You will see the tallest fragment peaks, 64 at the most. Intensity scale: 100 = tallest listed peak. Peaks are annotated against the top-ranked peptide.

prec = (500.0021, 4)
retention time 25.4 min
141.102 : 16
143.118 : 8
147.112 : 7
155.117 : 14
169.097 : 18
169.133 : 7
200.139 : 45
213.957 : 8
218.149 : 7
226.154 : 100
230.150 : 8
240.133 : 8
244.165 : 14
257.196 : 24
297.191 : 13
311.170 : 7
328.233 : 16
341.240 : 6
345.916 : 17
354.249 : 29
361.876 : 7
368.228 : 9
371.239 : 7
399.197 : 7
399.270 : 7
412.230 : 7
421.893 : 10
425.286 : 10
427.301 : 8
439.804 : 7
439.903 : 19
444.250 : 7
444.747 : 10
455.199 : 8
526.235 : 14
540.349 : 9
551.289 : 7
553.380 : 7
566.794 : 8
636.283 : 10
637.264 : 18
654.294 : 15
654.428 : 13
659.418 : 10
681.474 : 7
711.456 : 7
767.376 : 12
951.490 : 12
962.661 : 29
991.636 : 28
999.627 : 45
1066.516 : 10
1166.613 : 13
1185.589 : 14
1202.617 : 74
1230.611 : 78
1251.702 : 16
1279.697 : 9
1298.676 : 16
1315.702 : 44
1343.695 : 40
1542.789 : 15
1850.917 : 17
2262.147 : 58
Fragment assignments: 169.097 is b2-NH3; 455.199 is y4; 526.235 is y5; 637.264 is y6-NH3; 654.294 is y6; 767.376 is y7; 951.490 is b8-H2O; 1066.516 is b9-NH3; 1166.613 is b10-CH4SO; 1202.617 is a10; 1230.611 is b10; 1279.697 is b11-CH4SO; 1315.702 is a11; 1343.695 is b11; 1542.789 is b13; 1850.917 is b16
First choice: GKQRM[+15.9949]SKHNFLQAHNGQ, probability 90%
Modified residues: oxidation on M5
Elemental formula: C83H133N31O25S
Monoisotopic mass: 1995.9810 Da
Error: -0.8 ppm
From protein: Tyrosine-protein phosphatase non-receptor type 23 (PTPN23, Q9H3S7)
Order not fixed by the main ion series: G1-F10, H14-G16

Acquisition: Species in the dataset: Homo sapiens and Human immunodeficiency virus 1. Conditions of this sample: strain: CD4.221-C*12:02; material: B lymphoblastoid cells; treatment: HIV-1 NL4-3 infection; genotype: virus wild type; time: 3 days post infection; extract: HLA class I peptides (W6/32 immunoprecipitation); fraction: odd fraction pool. The spectra come from peptides that were not subjected to protease digestion. Mass spectrometer used: Q Exactive HF.